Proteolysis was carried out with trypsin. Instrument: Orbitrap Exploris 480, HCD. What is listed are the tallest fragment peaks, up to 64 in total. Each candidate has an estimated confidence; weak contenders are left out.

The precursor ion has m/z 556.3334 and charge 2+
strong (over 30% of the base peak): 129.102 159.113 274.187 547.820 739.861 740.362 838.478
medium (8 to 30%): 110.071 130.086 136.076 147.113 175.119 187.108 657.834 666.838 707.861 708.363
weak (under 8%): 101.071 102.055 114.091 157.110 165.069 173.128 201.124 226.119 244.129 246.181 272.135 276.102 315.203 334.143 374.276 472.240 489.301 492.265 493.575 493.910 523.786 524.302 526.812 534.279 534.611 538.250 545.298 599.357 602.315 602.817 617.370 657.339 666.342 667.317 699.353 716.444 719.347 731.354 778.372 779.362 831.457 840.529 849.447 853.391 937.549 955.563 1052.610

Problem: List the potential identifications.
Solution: RDLKPVEVR - 0.99

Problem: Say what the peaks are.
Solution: 274.187 (y2), 838.478 (b7), 547.820 (prec-NH3^2+), 175.119 (y1), 840.529 (y7), 272.135 (b2), 955.563 (y8), 937.549 (b8), 599.357 (y5), 157.110 (y1-H2O), 102.055 (E immonium)
Looks chimeric with: SVM(+15.99)QDEKDVQDKVK, 3+, precursor 555.61. Ions: 147.113 (y1), 187.108 (b2), 246.181 (y2), 334.143 (b3), 374.276 (y3), 489.301 (y4), 831.457 (y7)